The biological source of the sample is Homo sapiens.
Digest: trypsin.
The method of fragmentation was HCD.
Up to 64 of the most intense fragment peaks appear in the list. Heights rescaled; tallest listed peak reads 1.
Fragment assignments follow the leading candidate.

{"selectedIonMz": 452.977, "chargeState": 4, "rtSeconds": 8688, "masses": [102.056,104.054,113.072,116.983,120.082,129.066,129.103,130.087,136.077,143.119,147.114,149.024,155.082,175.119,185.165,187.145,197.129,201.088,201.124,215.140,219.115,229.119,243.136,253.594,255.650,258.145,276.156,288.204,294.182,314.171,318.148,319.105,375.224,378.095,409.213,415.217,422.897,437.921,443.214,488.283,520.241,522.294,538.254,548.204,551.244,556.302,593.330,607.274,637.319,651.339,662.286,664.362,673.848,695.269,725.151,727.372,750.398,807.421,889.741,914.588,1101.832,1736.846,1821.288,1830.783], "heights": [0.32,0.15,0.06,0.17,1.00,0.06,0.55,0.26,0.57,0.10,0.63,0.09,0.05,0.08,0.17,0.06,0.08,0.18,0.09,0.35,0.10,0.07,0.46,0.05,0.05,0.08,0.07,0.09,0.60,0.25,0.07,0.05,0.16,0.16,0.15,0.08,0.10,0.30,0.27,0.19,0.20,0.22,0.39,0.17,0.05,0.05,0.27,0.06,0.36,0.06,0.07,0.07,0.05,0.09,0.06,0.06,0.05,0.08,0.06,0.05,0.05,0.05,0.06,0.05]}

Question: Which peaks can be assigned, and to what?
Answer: y1 = 147.11 | y2 = 294.18 | y3 = 409.21 | y4 = 538.25 | y5 = 637.32 | y6 = 750.40 | y7 = 807.42 | b2 = 243.14 | b3 = 314.17 | b4 = 443.21 | b5 = 556.30 | b7 = 727.37 | y1-H2O = 129.10 | y1-NH3 = 130.09 | y4-H2O = 520.24 | a2 = 215.14 | a4 = 415.22 | EA internal = 201.09 | VE-CO internal = 201.12 | VE internal = 229.12 | immonium E = 102.06 | immonium M = 104.05 | immonium F = 120.08

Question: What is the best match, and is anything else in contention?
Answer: LEAELGNM[Oxidation]QGLVEDFK, probability 99%